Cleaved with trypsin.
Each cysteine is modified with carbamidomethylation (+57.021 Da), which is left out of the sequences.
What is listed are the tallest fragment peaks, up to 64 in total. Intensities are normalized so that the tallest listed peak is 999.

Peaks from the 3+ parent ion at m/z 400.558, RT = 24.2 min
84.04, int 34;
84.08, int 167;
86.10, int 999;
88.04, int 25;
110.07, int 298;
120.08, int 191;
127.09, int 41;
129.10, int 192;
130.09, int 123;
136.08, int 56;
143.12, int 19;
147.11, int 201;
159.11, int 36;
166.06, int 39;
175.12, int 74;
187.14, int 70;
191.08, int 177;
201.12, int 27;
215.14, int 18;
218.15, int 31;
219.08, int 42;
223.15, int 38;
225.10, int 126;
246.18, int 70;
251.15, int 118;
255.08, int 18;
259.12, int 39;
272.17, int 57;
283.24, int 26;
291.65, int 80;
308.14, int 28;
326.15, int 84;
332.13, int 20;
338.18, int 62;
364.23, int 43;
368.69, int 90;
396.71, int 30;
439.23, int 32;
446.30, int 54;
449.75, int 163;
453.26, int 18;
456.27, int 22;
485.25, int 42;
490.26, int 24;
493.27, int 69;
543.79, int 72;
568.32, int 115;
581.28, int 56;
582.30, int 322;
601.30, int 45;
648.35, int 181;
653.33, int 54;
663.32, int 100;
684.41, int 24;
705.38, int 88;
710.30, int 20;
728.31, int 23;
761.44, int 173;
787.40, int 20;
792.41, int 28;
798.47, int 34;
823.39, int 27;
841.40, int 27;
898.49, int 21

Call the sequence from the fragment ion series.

The uncharged mass of the precursor at m/z 400.558 (3+) is 1198.652 Da.

y series, read from the C-terminus, starting from water plus a proton (19.018):
y1 147.11: +128.09 = K
y2 246.18: +99.07 = V
y4 446.30: +200.12 = a gap consistent with L/I + S, or T + V
y6 648.35: +202.05 = a gap consistent with D + S
y7 761.44: +113.09 = L/I
y8 898.49: +137.05 = H
Beyond the last y ion, up to the whole peptide (MH+): 301.17 = an unread stretch

b series (read from the N-terminus; start 1.007, a proton):
b2 215.14: +214.13 = a gap consistent with L/I + T
b4 439.23: +224.09 = a gap consistent with H + S
b? 841.40: +402.17 = an unread stretch
Difference between MH+ less water and the last b ion: 340.25 = an unread stretch

Across the two ladders, b 215.14 to the complement of y 898.49: 87.04 = S
Across the two ladders, b 841.40 to the complement of y 446.30: 87.03 = S
Across the two ladders, b 841.40 to the complement of y 246.18: 113.09 = L/I

Putting the steps together: <gap 214.13>SHL<gap 202.05>SLVK. This is not a full sequence. Mass does not tell L from I, so L stands for either.

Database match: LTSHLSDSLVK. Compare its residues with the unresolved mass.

Gap 214.13 -> LT (214.132)
Gap 202.05 -> SD (202.059)
The peptide's calculated mass is 1198.656 Da.

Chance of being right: 0.99
Peak annotations: 84.08 (imm(K-NH3)), 86.10 (imm(L/I)), 88.04 (imm(D)), 110.07 (imm(H)), 129.10 (y1-H2O), 130.09 (y1-NH3), 147.11 (y1), 187.14 (a2), 201.12 (internal LS), 215.14 (b2), 225.10 (internal SH), 246.18 (y2), 308.14 (internal TSH-H2O), 326.15 (internal TSH), 338.18 (internal SHL), 439.23 (b4), 446.30 (y4), 449.75 (y8^2+), 493.27 (y9^2+), 543.79 (y10^2+), 648.35 (y6), 761.44 (y7), 823.39 (b8-H2O), 841.40 (b8), 898.49 (y8)
Further peaks fit a co-eluting peptide: LHLCGLISHGGVHAK (4+), giving 218.15 (y2), 251.15 (b2), 364.23 (b3), 568.32 (y6), 581.28 (b5), 705.38 (y7), 792.41 (y8)